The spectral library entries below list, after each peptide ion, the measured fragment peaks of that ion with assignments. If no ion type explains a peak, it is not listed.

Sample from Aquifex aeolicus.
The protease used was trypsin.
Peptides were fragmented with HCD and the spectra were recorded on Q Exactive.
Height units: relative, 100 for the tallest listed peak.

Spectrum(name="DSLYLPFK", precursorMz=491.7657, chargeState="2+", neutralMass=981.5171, moz=[175.070, 203.067, 294.182, 298.140, 391.234, 504.319, 667.378, 780.468], relInt=[27.8, 20.9, 23.6, 14.6, 100.0, 32.2, 29.2, 20.2], annotation=["a2", "b2", "y2", "b3-H2O", "y3", "y4", "y5", "y6"])
How sure: 0.99

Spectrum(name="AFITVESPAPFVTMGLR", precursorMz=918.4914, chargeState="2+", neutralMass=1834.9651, moz=[171.113, 173.128, 175.119, 183.112, 187.143, 191.118, 197.129, 201.123, 215.139, 217.081, 219.113, 229.118, 233.165, 245.128, 256.128, 261.159, 296.196, 312.156, 314.207, 316.151, 330.166, 332.195, 344.197, 345.228, 362.208, 415.234, 417.198, 433.244, 476.265, 514.302, 532.312, 577.311, 643.344, 661.359, 676.381, 730.373, 903.480, 920.501, 991.541, 1070.581, 1071.563, 1072.572, 1088.591, 1157.605, 1175.625, 1286.655, 1287.640, 1304.665, 1403.735, 1504.784], relInt=[2.2, 9.5, 8.2, 1.8, 2.2, 14.1, 5.6, 12.5, 16.2, 2.1, 30.4, 3.5, 2.9, 2.1, 1.9, 3.0, 3.3, 1.9, 2.2, 2.0, 4.9, 11.0, 6.2, 2.7, 2.9, 33.0, 3.0, 16.1, 1.7, 16.0, 3.3, 6.8, 4.3, 2.2, 3.5, 3.5, 4.7, 22.7, 7.1, 2.0, 2.0, 2.1, 100.0, 2.3, 59.0, 6.6, 5.9, 71.3, 17.6, 19.1], annotation=["internal-GL", "internal-TV-CO", "y1", "internal-TV-H2O", "internal-IT-CO", "a2", "internal-IT-H2O", "internal-TV", "internal-IT", "internal-ES", "b2", "internal-VE", "internal-FI-CO", "internal-PF", "internal-SPA", "internal-FI", "internal-ITV-H2O", "internal-TVE-H2O", "internal-ITV", "internal-VES", "internal-TVE", "b3", "internal-PFV", "y3", "internal-FIT", "b4-H2O", "internal-TVES", "b4", "y4", "b5-H2O", "b5", "y5", "b6-H2O", "b6", "y6", "b7-H2O", "y8-NH3", "y8", "y9", "y10-H2O", "y10-NH3", "y10-NH3 isotope", "y10", "y11-H2O", "y11", "y12-H2O", "y12-NH3", "y12", "y13", "y14"])
How sure: 0.99

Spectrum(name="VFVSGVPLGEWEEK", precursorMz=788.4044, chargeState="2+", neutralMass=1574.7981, moz=[159.091, 219.149, 226.118, 244.130, 247.144, 258.145, 276.156, 300.156, 334.177, 343.199, 462.270, 472.256, 490.267, 572.286, 583.291, 591.278, 720.326, 777.346, 890.434, 987.476, 1086.558, 1143.559, 1230.602, 1329.668, 1330.660], relInt=[20.6, 44.5, 8.0, 10.9, 54.0, 8.4, 5.1, 5.8, 4.9, 13.5, 14.3, 9.6, 16.1, 5.7, 5.2, 17.6, 6.3, 10.6, 6.5, 100.0, 7.7, 11.6, 29.1, 12.3, 14.0], annotation=["imm W", "a2", "internal-VSG-H2O", "internal-VSG", "b2", "y2-H2O", "y2", "internal-LGE", "internal-FVS", "internal-VSGV", "a5", "b5-H2O", "b5", "y10++", "internal-PLGEW", "y4", "y5", "y6", "y7", "y8", "y9", "y10", "y11", "y12", "y12 isotope"])
How sure: 0.99

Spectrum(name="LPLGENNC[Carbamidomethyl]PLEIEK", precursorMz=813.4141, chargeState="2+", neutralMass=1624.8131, moz=[183.150, 211.144, 215.139, 243.134, 258.145, 276.155, 340.188, 389.239, 397.205, 518.282, 728.423, 756.868, 898.398, 1108.543, 1237.594, 1302.597, 1415.675], relInt=[71.8, 83.3, 27.8, 27.6, 43.0, 35.8, 14.2, 48.4, 17.1, 29.5, 45.0, 100.0, 32.7, 23.8, 24.8, 79.5, 39.8], annotation=["a2", "b2", "internal-LE-CO", "internal-LE", "y2-H2O", "y2", "internal-PLE", "y3", "internal-PLGE", "y4", "y6", "y13++", "b8", "b10", "b11", "y11", "y12"])
How sure: 0.99

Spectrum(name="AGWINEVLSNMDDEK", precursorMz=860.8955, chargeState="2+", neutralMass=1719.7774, moz=[159.092, 258.145, 276.155, 315.145, 357.178, 391.181, 400.235, 428.229, 456.246, 506.210, 525.246, 637.249, 654.288, 671.314, 751.291, 753.360, 770.382, 838.322, 951.411, 1050.476, 1161.505, 1179.521, 1276.538, 1293.563, 1406.645], relInt=[100.0, 8.9, 10.1, 88.1, 6.8, 11.1, 14.2, 10.8, 6.3, 15.8, 16.2, 12.0, 15.4, 10.4, 18.3, 5.4, 6.8, 67.4, 96.4, 53.7, 6.3, 27.4, 9.3, 85.3, 23.8], annotation=["imm W", "y2-H2O", "y2", "b3", "internal-INE", "y3", "a4", "b4", "internal-INEV", "y4", "b5-NH3", "y5", "b6-NH3", "b6", "y6", "b7-NH3", "b7", "y7", "y8", "y9", "y10-H2O", "y10", "y11-NH3", "y11", "y12"])
How sure: 0.99

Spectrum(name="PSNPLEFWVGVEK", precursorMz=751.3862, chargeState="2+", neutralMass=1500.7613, moz=[157.097, 159.092, 167.082, 183.150, 185.092, 201.123, 211.144, 212.103, 215.139, 229.118, 243.134, 256.166, 258.144, 276.156, 281.124, 299.135, 340.187, 375.226, 396.189, 432.245, 481.274, 487.254, 509.272, 531.314, 602.329, 638.317, 673.332, 717.395, 742.873, 785.387, 864.462, 993.505, 1106.591, 1203.641, 1317.686, 1318.687, 1404.719], relInt=[27.3, 20.4, 25.2, 18.3, 34.8, 8.8, 14.4, 10.9, 18.7, 6.2, 11.1, 7.1, 18.0, 18.2, 68.6, 59.1, 12.2, 9.4, 9.5, 51.2, 9.8, 10.2, 6.8, 32.4, 17.8, 8.2, 11.7, 29.3, 8.2, 6.9, 50.9, 48.6, 20.7, 100.0, 11.8, 14.0, 24.4], annotation=["a2", "imm W", "b2-H2O", "internal-PL-CO", "b2", "internal-VE-CO", "internal-PL", "internal-NP", "internal-LE-CO", "internal-VE", "internal-LE", "internal-VGV", "y2-H2O", "y2", "b3-H2O", "b3", "internal-PLE", "y3", "b4", "y4", "a5", "internal-PLEF", "b5", "y5", "y10++", "b6", "internal-PLEFW", "y6", "p-NH3++", "b7", "y7", "y8", "y9", "y10", "y11", "y11 isotope", "y12"])
How sure: 0.99